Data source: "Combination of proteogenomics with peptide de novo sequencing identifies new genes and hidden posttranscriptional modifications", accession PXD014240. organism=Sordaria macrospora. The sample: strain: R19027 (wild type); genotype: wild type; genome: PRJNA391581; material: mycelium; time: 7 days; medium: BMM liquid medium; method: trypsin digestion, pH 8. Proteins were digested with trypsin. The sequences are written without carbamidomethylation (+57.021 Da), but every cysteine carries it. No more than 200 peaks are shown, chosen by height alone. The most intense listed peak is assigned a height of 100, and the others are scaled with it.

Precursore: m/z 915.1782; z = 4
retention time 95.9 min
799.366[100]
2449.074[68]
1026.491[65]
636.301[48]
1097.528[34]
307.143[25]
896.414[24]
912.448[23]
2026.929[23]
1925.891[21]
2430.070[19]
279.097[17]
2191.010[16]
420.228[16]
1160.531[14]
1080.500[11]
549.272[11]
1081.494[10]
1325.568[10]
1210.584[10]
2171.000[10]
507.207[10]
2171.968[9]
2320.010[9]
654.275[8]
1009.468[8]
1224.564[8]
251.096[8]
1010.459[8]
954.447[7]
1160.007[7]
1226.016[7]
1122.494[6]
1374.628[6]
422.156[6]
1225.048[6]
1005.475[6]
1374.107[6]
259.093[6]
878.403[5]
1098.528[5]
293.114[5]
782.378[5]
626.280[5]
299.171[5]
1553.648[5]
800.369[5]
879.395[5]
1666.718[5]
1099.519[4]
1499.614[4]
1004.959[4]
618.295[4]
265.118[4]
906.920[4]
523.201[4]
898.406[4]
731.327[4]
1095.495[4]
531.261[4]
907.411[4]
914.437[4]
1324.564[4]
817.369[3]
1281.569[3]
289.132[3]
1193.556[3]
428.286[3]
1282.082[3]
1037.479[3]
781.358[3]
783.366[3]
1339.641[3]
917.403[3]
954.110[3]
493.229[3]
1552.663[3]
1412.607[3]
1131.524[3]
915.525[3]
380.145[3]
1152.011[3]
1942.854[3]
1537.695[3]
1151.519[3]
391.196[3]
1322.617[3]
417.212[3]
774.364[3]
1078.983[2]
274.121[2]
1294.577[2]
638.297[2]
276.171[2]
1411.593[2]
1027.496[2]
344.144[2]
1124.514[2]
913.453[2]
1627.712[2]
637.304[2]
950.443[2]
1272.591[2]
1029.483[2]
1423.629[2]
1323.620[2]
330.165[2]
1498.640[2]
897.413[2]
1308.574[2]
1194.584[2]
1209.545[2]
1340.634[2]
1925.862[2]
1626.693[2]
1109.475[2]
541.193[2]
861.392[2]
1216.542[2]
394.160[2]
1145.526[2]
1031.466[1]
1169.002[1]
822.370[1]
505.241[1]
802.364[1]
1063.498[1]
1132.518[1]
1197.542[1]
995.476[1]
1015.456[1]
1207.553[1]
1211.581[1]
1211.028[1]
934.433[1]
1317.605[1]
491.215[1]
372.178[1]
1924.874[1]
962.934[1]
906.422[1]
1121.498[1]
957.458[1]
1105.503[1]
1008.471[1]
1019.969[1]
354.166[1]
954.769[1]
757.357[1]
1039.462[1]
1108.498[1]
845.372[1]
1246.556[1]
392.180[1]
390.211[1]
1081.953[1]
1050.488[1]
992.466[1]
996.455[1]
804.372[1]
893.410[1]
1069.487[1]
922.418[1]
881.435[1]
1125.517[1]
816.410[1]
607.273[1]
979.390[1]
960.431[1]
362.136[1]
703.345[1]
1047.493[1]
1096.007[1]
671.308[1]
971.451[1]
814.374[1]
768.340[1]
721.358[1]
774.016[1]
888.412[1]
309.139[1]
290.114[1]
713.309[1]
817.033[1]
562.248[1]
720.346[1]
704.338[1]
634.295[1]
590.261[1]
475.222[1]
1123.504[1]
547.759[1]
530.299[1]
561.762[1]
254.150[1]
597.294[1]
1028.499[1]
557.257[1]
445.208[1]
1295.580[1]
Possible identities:
1. YDLDFKNPESDSSKWLTYEELANLYSELCK (confidence 0.99)
Chemical formula: C164H241N37O56S
Share of listed intensity explained: 66%
Bonds covered: 25 of 29
Source protein: Enolase (SMACR_00379, A0A8S8ZQ61)
Species: Sordaria macrospora
Observed mass: 3656.684 Da
Stretches of unproven order: Y1-D2, P8-E9, K14-W15, C29-K30
Annotation: EE internal = 259.093, TY internal = 265.118, LC internal = 274.121, FK internal = 276.171, b2 = 279.097, y2-H2O = 289.132, y2-NH3 = 290.114, YE internal = 293.114, LAN internal = 299.171, y2 = 307.143, SEL internal = 330.165, DLD internal = 344.144, EEL-H2O internal = 354.166, YSE-H2O internal = 362.136, EEL internal = 372.178, YSE internal = 380.145, FKN internal = 390.211, DFK internal = 391.196, b3 = 392.180, TYE internal = 394.160, y3 = 420.228, YEE internal = 422.156, DLDF internal = 491.215, LYSE internal = 493.229, y8-NH3^2 = 505.241, b4 = 507.207, TYEE internal = 523.201, y4-H2O = 531.261, y4 = 549.272, b9^2 = 561.762, y10-NH3^2 = 597.294, y5-H2O = 618.295, a5 = 626.280, y5 = 636.301, y5 13C = 637.304, b5 = 654.275, y6-H2O = 781.358, b6 = 782.378, y6 = 799.366, y6 13C = 800.369, b7-H2O = 878.403, b7-NH3 = 879.395, b7 = 896.414, b7 13C = 897.413, b15-NH3^2 = 898.406, b15^2 = 906.920, y7 = 912.448, y7 13C = 913.453, b16-H2O^2 = 954.447, b17-H2O^2 = 1004.959, b17-NH3^2 = 1005.475, y8-H2O = 1008.471, y8-NH3 = 1009.468, y8 = 1026.491, y8 13C = 1027.496, y8 13C2 = 1028.499, y9-NH3 = 1080.500, y9-NH3 13C = 1081.494, b18^2 = 1095.495, y9 = 1097.528, y9 13C = 1098.528, b9-NH3 = 1105.503, b9 = 1122.494, b9 13C = 1123.504, b19-NH3^2 = 1151.519, b19-NH3^2 13C = 1152.011, b19^2 = 1160.007, b10 = 1209.545, b20^2 = 1224.564, b21-NH3^2 = 1272.591, y11-NH3 = 1322.617, y11-NH3 13C = 1323.620, b11 = 1324.564, y11 = 1339.641, y11 13C = 1340.634, b12 = 1411.593, b12 13C = 1412.607, b13 = 1498.640, b16 = 1925.891, b17 = 2026.929, b18-H2O = 2171.968, b20-H2O = 2430.070